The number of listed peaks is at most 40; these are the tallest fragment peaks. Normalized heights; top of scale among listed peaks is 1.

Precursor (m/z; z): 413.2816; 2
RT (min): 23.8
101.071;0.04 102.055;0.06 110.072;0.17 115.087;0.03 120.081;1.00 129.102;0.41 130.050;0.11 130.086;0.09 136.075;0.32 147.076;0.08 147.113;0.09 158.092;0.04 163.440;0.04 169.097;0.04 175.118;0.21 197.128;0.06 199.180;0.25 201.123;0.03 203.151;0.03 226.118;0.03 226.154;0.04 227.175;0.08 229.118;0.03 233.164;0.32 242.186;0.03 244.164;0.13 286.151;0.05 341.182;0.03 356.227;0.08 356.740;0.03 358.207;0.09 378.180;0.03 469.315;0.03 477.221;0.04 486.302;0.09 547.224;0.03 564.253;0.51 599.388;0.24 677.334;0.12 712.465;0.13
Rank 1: ILIKNPK
Certainty: very strong, 99%
Other possibilities: n/a
Formula: C39H72N10O9 | Mass error: +0.3 ppm
Fragment ions: y1-H2O+ at 129.102, y1-NH3+ at 130.086, y1+ at 147.113, a2+ at 199.180, y2-H2O+ at 226.154, b2+ at 227.175, y2+ at 244.164, y3-NH3+ at 341.182, internal-IKN at 356.227, y6++ at 356.740, y3+ at 358.207, internal-LIKN at 469.315, y4+ at 486.302, y5+ at 599.388, y6+ at 712.465

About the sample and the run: The analysed material came from Sus scrofa domesticus. EVs isolated from serum-free conditioned medium of primary endometrial cells; proteins separated by 12.5% SDS-PAGE, in-gel trypsin digestion; nano-RP C18 LC (100 min gradient) on Q Exactive Plus, DDA; emPAI quantification. Recorded for this sample: strain: primary endometrial cells; material: extracellular vesicles from cell culture medium; medium: DMEM without fetal bovine serum. Proteolytic enzyme: trypsin.